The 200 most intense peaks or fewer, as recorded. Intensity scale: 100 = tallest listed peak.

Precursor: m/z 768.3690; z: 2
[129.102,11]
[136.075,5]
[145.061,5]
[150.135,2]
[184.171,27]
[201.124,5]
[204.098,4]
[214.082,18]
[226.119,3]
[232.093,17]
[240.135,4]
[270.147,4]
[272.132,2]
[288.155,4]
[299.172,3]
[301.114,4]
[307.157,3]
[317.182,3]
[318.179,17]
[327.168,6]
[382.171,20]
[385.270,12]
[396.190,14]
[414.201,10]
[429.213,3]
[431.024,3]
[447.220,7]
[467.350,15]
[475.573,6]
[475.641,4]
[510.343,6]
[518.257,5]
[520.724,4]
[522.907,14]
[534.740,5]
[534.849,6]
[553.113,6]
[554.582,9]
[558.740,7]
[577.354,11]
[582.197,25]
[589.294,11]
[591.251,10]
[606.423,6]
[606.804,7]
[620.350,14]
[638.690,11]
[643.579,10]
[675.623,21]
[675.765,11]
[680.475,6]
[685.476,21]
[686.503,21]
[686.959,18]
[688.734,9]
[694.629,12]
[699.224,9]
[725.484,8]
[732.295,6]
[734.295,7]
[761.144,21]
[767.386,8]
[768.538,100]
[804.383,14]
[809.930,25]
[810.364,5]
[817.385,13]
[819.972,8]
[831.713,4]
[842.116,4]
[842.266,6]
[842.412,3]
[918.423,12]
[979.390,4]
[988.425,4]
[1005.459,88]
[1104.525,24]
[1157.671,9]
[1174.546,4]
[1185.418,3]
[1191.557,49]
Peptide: SGSLSVSNSQAAEGNK
Confidence: secure, 99%
Other possibilities: n/a
Chemical formula: C60H102N20O27; Monoisotopic mass: 1534.7223 Da; Intensity explained: 33%; Cleavages seen: 11 of 15; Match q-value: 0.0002; Protein: Uncharacterized protein (Tb09.160.0720, Q38FW7); Observed mass: 1534.723 Da
Fragment ions:
y3	318.179
y4	447.220
y5	518.257
y6	589.294
y8	804.383
y9	918.423
y10	1005.459
y11	1104.525
y12	1191.557
b2	145.061
b3	232.093
y1-H2O	129.102
y4-H2O	429.213
y10-NH3	988.425
b3-H2O	214.082
b4-H2O	327.168
b5-H2O	414.201
a3	204.098
SLS-H2O internal	270.147
SLS internal	288.155
EGN internal	301.114

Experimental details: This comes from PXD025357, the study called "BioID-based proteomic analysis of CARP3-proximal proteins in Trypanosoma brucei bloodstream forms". Organism(s): Trypanosoma brucei. The sample: material: cells; time: bloodstream form. The peptides result from digestion with trypsin. The mass spectrometer was Q Exactive. Fragments with a clear isotope pattern were recalculated as singly charged ions.